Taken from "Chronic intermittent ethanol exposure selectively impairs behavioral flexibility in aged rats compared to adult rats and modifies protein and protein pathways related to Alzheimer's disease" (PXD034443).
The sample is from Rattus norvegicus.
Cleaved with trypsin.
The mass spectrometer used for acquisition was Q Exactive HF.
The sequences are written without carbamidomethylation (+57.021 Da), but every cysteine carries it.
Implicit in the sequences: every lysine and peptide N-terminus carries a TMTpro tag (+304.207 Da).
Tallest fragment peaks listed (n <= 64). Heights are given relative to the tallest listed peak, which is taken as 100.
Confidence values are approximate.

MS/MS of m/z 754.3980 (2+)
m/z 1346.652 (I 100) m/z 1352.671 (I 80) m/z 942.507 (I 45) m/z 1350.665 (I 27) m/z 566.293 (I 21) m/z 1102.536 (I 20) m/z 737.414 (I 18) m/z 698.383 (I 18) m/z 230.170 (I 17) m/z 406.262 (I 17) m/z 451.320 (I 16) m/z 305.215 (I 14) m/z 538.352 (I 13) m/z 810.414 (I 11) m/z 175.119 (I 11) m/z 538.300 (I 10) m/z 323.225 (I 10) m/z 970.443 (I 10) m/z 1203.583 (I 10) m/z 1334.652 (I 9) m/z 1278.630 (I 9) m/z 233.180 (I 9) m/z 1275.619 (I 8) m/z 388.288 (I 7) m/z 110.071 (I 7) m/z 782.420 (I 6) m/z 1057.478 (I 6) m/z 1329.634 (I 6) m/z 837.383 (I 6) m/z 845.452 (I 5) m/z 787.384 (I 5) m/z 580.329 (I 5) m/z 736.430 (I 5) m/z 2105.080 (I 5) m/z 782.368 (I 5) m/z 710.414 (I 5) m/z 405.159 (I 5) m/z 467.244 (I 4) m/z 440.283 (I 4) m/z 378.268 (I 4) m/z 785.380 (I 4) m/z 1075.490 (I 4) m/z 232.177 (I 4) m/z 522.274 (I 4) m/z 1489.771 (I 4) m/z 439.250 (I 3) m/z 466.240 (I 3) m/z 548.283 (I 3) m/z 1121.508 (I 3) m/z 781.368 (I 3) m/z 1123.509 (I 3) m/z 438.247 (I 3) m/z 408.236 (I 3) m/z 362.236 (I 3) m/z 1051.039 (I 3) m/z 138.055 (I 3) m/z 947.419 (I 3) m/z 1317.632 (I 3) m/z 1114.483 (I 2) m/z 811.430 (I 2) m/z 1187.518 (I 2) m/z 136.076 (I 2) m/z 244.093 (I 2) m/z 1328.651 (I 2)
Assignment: TCPFCSK - 99%
Matched intensity: 34%; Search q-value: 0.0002; Protein: Prostaglandin E synthase 2 (Ptges2, D4AE56); Protein positions: 108-114; Taxon: Rattus norvegicus; Order taken from the database: none
Ion assignments:
* 305.215 = intact tag
* 378.268 = a(1)
* 405.159 = CPF internal
* 406.262 = b(1)
* 451.320 = y(1)
* 538.300 = a(2)
* 538.352 = y(2)
* 548.283 = b(2)-H2O
* 566.293 = b(2)
* 698.383 = y(3)
* 782.420 = a(4)
* 810.414 = b(4)
* 845.452 = y(4)
* 942.507 = y(5)
* 970.443 = b(5)
* 1057.478 = b(6)
* 1102.536 = y(6)